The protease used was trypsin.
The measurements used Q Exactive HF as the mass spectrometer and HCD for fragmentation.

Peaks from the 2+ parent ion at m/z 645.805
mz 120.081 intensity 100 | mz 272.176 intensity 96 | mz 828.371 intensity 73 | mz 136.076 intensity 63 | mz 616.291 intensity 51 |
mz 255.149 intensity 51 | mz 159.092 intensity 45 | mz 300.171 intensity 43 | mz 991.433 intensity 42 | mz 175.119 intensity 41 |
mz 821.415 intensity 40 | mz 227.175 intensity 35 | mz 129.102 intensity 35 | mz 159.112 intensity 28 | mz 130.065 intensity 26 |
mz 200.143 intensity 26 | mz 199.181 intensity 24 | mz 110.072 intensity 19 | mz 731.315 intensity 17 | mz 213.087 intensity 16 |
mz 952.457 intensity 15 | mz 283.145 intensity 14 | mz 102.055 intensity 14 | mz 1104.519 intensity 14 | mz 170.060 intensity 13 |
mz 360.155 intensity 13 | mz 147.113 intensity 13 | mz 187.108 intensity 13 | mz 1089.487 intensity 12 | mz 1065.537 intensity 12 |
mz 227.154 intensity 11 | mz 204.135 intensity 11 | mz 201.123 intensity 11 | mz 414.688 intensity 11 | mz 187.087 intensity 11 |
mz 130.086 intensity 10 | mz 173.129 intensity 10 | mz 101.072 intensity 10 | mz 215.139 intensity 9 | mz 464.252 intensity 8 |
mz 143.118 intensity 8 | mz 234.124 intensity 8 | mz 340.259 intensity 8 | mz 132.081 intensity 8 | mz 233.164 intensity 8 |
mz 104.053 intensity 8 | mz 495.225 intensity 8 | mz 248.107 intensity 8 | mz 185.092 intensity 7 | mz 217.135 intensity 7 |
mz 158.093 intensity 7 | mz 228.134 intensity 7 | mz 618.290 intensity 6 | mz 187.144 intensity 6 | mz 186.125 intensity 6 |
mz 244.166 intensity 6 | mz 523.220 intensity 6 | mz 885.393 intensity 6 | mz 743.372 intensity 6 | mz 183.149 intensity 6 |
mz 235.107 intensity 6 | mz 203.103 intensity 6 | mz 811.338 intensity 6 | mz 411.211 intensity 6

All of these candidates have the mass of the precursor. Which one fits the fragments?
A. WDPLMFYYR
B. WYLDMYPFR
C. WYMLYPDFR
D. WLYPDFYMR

It is D, WLYPDFYMR.

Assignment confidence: confident, 99%
Fragment annotation: M immonium = 104.053, F immonium = 120.081, Y immonium = 136.076, y1-NH3 = 158.093, W immonium = 159.092, y1 = 175.119, internal PD-CO = 185.092, internal PD = 213.087, a2 = 272.176, b2 = 300.171, internal PDF = 360.155, y6++ = 414.688, internal YPDF = 523.220, y4 = 616.291, y5 = 731.315, y6-NH3 = 811.338, y6 = 828.371, y7 = 991.433, y8 = 1104.519